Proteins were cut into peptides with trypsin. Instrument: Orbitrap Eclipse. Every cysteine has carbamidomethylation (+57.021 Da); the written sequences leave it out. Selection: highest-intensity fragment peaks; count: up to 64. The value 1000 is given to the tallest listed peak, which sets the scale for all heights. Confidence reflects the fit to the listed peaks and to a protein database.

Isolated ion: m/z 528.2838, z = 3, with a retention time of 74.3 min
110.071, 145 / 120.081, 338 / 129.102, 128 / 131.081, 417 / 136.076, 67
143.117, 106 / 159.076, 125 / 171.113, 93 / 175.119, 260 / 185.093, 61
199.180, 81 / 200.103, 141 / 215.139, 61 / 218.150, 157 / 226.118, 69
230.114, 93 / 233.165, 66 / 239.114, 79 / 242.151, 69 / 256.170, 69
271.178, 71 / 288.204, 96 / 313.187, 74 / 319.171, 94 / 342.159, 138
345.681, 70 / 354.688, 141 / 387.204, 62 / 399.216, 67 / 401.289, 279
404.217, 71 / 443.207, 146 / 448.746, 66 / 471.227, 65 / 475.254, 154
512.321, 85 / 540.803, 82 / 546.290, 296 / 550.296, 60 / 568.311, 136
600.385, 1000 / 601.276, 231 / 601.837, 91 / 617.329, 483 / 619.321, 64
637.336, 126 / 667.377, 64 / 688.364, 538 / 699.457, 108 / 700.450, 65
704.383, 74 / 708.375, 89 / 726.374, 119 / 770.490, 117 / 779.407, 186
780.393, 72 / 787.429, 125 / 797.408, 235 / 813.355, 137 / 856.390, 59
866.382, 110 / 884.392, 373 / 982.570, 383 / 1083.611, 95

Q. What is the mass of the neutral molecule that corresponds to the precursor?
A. Evaluating 3 × (m/z − 1.00728) gives 1581.830 Da.

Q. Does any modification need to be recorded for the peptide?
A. None to report.

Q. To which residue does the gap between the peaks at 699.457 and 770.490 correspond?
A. The step is 71.033; alanine (A) has residue mass 71.037 and matches it.

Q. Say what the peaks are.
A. y1 = 175.119, y2 = 288.204, y3 = 401.289, y5 = 600.385, y6 = 699.457, y7 = 770.490, y9 = 982.570, y10 = 1083.611, b2 = 159.076, b6 = 601.276, b8 = 813.355, b9 = 884.392, y2-NH3 = 271.178, y4-NH3 = 512.321, y11-H2O++ = 601.837, b9-H2O = 866.382, a2 = 131.081, internal AV-CO = 143.117, internal AV = 171.113, internal AQ = 200.103, internal HT = 239.114, internal QL = 242.151, internal AQL = 313.187, internal FGH = 342.159, internal FGHT = 443.207, imm(H) = 110.071, imm(F) = 120.081

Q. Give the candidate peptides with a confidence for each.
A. {"SAFGHTPDAVAQLLR": 0.99}
Another precursor seems to contribute: QTPAGLSAAVAAAAADAK (3+, m/z 528.62): y2 = 218.150, b2 = 230.114, y4 = 404.217, y5 = 475.254, y6 = 546.290, b6 = 568.311, y7 = 617.329, y8 = 688.364, y9 = 787.429